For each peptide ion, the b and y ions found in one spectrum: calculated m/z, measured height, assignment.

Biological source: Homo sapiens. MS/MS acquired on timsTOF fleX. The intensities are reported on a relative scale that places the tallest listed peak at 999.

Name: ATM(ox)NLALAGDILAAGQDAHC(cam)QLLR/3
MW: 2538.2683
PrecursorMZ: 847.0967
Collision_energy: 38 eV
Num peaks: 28
320.127 251 b3
434.170 235 b4
449.240 394 y7(2+)
547.254 215 b5
599.293 159 y10(2+)
618.292 159 b6
634.812 259 y11(2+)
670.330 72 y12(2+)
689.376 275 y5
726.872 159 y13(2+)
731.376 267 b7
802.413 247 b8
826.435 207 y6
840.928 147 y15(2+)
869.439 223 y16(2+)
897.472 195 y7
904.957 394 y17(2+)
961.499 358 y18(2+)
974.461 143 b10
997.018 999 y19(2+)
1012.499 159 y8
1053.560 227 y20(2+)
1110.581 191 y21(2+)
1140.558 103 y9
1184.099 187 y22(2+)
1197.579 302 y10
1268.616 187 y11
1339.654 52 y12

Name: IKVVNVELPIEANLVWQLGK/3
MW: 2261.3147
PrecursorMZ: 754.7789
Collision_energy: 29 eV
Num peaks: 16
341.255 384 b3
448.284 455 b8(2+)
514.798 999 y9(2+)
554.366 384 b5
617.874 651 b11(2+)
631.356 419 y5
653.434 508 b6
684.388 526 y12(2+)
730.425 214 y6
766.956 598 b14(2+)
782.477 384 b7
895.561 535 b8
909.530 223 b16(2+)
957.552 205 y8
1105.698 268 b10
1234.741 241 b11

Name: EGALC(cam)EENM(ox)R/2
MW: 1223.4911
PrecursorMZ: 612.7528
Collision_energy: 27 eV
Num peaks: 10
322.154 433 y2
371.193 764 b4
436.197 316 y3
531.223 360 b5
565.240 169 y4
694.282 543 y5
789.308 330 b7
854.313 999 y6
967.397 162 y7
1038.434 353 y8

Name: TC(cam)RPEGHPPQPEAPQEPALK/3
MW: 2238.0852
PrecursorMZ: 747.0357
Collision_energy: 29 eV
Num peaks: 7
428.287 534 y4
557.329 465 y5
580.767 999 b10(2+)
701.372 534 y13(2+)
838.362 276 b7
906.410 612 b16(2+)
1079.573 370 y10

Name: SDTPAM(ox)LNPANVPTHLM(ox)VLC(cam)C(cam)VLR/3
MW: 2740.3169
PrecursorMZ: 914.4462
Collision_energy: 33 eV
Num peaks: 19
472.204 714 b5
590.306 493 y9(2+)
619.239 285 b6
732.323 636 b7
757.886 558 y12(2+)
807.420 804 y13(2+)
820.417 649 y6
846.366 584 b8
864.441 584 y14(2+)
948.486 999 y16(2+)
1005.508 986 y17(2+)
1062.050 753 y18(2+)
1066.521 428 y8
1128.499 636 b11
1135.568 571 y19(2+)
1219.612 726 y21(2+)
1227.567 739 b12
1227.568 675 b22(2+)
1675.811 117 b16

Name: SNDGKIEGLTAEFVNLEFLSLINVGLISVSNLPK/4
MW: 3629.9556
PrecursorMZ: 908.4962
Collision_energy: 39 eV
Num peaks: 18
508.256 613 b10(2+)
558.325 89 y5
608.296 841 b12(2+)
657.393 89 y6
681.830 574 b13(2+)
731.365 653 b14(2+)
744.352 425 b7
744.425 999 y7
801.374 376 b8
834.009 959 y16(2+)
857.509 346 y8
909.449 534 b17(2+)
970.593 237 y9
972.064 732 y18(2+)
1027.615 287 y10
1028.606 435 y19(2+)
1086.543 415 b11
1240.726 188 y12

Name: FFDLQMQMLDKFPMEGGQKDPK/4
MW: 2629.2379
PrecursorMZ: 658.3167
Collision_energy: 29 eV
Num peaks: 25
295.144 248 b2
359.193 445 y3
410.171 999 b3
523.255 912 b4
543.766 452 y10(2+)
615.346 219 y5
617.300 737 y11(2+)
651.314 416 b5
738.861 547 y13(2+)
782.354 350 b6
795.403 635 y14(2+)
858.432 671 y8
860.923 773 y15(2+)
886.914 190 b14(2+)
910.413 343 b7
924.953 299 y16(2+)
989.472 445 y9
990.473 219 y17(2+)
1041.453 226 b8
1054.502 365 y18(2+)
1086.525 700 y10
1111.044 438 y19(2+)
1136.534 139 b19(2+)
1233.593 408 y11
1361.688 66 y12

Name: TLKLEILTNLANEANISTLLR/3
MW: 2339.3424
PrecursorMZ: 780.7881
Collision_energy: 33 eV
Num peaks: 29
343.234 617 b3
502.335 86 y4
513.813 187 b9(2+)
565.812 187 y10(2+)
570.355 695 b10(2+)
585.361 453 b5
589.367 960 y5
605.874 679 b11(2+)
698.445 390 b6
702.451 468 y6
727.417 999 b13(2+)
762.935 351 b14(2+)
765.418 570 y14(2+)
811.529 515 b7
816.494 297 y7
819.957 429 b15(2+)
876.499 359 b16(2+)
887.531 663 y8
912.576 741 b8
920.015 585 b17(2+)
999.565 343 y18(2+)
1016.573 86 y9
1026.619 312 b9
1083.623 624 b20(2+)
1130.616 382 y10
1139.703 86 b10
1201.654 195 y11
1210.741 265 b11
1314.738 398 y12

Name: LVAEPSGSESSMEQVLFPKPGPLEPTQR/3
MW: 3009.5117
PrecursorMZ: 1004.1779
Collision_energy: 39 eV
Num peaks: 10
413.239 999 b4
610.343 964 y11(2+)
654.346 270 b7
683.878 458 y12(2+)
957.452 353 b10
1044.484 623 b11
1135.578 494 y20(2+)
1251.121 447 y23(2+)
1299.647 470 y24(2+)
1399.687 505 y26(2+)

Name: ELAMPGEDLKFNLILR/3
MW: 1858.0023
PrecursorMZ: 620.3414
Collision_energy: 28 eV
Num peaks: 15
243.134 205 b2
314.171 546 b3
401.287 444 y3
508.834 632 y8(2+)
514.371 546 y4
566.348 751 y9(2+)
628.414 435 y5
659.380 495 y11(2+)
707.906 999 y12(2+)
773.427 470 y13(2+)
775.482 282 y6
808.945 956 y14(2+)
865.487 435 y15(2+)
903.577 102 y7
1016.661 418 y8

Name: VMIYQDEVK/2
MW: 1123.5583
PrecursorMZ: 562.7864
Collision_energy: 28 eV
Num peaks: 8
375.224 744 y3
490.251 377 y4
507.264 92 b4
618.309 306 y5
750.349 632 b6
781.373 836 y6
894.457 999 y7
1025.497 347 y8

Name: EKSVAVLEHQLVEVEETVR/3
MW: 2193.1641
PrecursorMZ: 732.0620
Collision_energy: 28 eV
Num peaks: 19
561.301 788 b10(2+)
614.351 676 b6
633.320 127 y5
667.377 661 b12(2+)
669.854 746 y11(2+)
727.435 633 b7
731.899 535 b13(2+)
732.389 999 y6
790.918 774 y13(2+)
840.452 802 y14(2+)
856.477 366 b8
861.431 689 y7
875.970 535 y15(2+)
960.500 788 y8
969.021 802 y17(2+)
993.536 633 b9
1201.642 788 y10
1234.679 281 b11
1338.701 253 y11

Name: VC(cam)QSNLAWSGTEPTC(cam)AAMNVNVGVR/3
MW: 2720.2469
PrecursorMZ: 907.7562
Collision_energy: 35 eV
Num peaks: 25
274.187 398 y2
430.277 418 y4
515.777 235 y10(2+)
544.320 449 y5
643.389 714 y6
694.842 999 y13(2+)
702.324 877 b6
757.432 877 y7
759.364 245 y14(2+)
773.361 235 b7
809.887 591 y15(2+)
838.398 571 y16(2+)
881.914 469 y17(2+)
888.472 550 y8
959.440 703 b8
959.509 734 y9
974.954 306 y18(2+)
1010.472 612 y19(2+)
1030.546 591 y10
1046.472 510 b9
1103.494 235 b10
1190.577 347 y11
1333.584 92 b12
1388.677 275 y13
1531.685 102 b14